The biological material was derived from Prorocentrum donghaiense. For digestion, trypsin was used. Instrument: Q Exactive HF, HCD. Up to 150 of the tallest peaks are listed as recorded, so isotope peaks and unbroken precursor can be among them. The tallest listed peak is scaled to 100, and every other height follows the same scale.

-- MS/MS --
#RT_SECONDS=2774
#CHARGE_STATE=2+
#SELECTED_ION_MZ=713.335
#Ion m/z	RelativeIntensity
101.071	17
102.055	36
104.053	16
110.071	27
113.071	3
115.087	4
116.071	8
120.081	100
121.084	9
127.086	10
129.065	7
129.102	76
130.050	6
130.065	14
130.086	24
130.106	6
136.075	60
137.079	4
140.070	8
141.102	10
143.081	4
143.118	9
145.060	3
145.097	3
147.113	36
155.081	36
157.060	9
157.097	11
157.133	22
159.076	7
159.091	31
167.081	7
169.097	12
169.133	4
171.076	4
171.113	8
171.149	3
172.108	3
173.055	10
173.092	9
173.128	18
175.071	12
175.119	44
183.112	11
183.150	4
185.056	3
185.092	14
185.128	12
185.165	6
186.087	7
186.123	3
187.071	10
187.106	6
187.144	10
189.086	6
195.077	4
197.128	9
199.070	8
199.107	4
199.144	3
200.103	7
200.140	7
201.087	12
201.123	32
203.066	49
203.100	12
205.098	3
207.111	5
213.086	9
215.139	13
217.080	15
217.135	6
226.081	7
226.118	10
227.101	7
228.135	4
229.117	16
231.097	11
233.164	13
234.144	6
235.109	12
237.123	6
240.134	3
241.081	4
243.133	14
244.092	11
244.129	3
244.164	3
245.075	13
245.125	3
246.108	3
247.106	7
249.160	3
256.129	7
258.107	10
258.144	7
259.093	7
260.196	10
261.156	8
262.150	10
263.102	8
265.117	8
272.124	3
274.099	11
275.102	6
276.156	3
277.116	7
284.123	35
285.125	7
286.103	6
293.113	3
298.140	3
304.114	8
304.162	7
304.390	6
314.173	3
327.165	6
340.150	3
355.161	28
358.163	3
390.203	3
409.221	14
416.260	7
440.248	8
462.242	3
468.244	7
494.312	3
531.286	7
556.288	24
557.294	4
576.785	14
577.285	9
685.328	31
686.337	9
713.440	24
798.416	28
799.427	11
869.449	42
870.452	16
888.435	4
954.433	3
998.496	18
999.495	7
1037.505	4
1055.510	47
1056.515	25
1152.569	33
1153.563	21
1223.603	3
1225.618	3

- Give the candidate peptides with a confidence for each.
  #1 SDAPGEALEFFSR (99%)

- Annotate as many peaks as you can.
  102.06 = Imm-E | 120.08 = Imm-F | 121.08 = Imm-F isotope | 175.07 = a2 | 175.12 = y1 | 185.06 = b2-H2O | 203.07 = b2 | 226.12 = int. APG | 245.13 = y2-NH3 | 246.11 = a3 | 258.11 = int. GEA | 262.15 = y2 | 274.10 = b3 | 284.12 = int. DAP | 285.13 = int. DAP isotope | 314.17 = int. EAL | 355.16 = int. APGE | 390.20 = int. LEF | 409.22 = y3 | 468.24 = int. PGEAL | 556.29 = y4 | 557.29 = y4 isotope | 576.79 = y10++ | 577.29 = y10++ isotope | 685.33 = y5 | 686.34 = y5 isotope | 798.42 = y6 | 869.45 = y7 | 870.45 = y7 isotope | 998.50 = y8 | 999.50 = y8 isotope | 1037.51 = y9-H2O | 1055.51 = y9 | 1056.52 = y9 isotope | 1152.57 = y10 | 1153.56 = y10 isotope | 1223.60 = y11

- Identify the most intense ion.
  Assignment for m/z 120.081: Imm-F, i.e. the immonium ion of phenylalanine.